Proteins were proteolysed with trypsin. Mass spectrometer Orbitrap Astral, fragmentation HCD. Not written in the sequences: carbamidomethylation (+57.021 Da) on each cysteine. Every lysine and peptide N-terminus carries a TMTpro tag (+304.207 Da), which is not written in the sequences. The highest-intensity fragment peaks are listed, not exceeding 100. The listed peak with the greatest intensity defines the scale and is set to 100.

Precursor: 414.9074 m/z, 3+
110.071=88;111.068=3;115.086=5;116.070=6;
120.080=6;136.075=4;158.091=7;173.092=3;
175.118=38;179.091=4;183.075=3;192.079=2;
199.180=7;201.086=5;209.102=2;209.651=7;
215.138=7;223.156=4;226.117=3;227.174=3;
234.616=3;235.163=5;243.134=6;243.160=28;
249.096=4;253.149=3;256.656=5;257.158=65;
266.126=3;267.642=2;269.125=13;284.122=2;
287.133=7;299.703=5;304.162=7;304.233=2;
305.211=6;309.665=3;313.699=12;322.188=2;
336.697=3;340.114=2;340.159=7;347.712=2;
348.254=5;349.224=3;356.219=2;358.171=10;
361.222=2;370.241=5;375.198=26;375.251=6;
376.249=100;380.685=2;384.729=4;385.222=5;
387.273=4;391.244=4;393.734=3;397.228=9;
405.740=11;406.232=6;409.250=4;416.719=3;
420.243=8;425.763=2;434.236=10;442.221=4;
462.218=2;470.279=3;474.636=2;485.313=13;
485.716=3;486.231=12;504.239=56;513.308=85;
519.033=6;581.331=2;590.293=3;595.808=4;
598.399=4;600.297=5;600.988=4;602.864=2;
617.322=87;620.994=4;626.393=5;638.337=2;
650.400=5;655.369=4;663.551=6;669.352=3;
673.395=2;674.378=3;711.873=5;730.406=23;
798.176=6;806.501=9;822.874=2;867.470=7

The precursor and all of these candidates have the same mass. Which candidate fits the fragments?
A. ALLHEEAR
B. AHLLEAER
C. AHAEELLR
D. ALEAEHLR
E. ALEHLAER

Final answer: B, AHLLEAER. Count of matched b and y ions: 7 for A, 15 for B, 7 for C, 4 for D and 7 for E.

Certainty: near certain
Marked peaks: y1 +R (175.118) | y2 +E (304.162) | y3 +A (375.198) | y4 +E (504.239) | y5 +L (617.322) | y6 +L (730.406) | y7 +H (867.470) | y7^2 (434.236) | b1 +A (376.249) | b2 +H (513.308) | b2^2 (257.158) | b3 +L (626.393) | b3^2 (313.699) | b4^2 +L (370.241) | b6^2 +EA (470.279) | y1-NH3 (158.091) | y2-NH3 (287.133) | y3-NH3 (358.171) | y4-H2O (486.231) | y5-NH3 (600.297) | a1 (348.254) | a2 (485.313) | a3 (598.399) | internal EA-CO (173.092) | internal EA-H2O (183.075) | internal LL-CO (199.180) | internal EA (201.086) | internal LE-CO (215.138) | internal LL (227.174) | internal LE (243.134) | internal LLE (356.219) | imm(H) (110.071) | intact tag (305.211)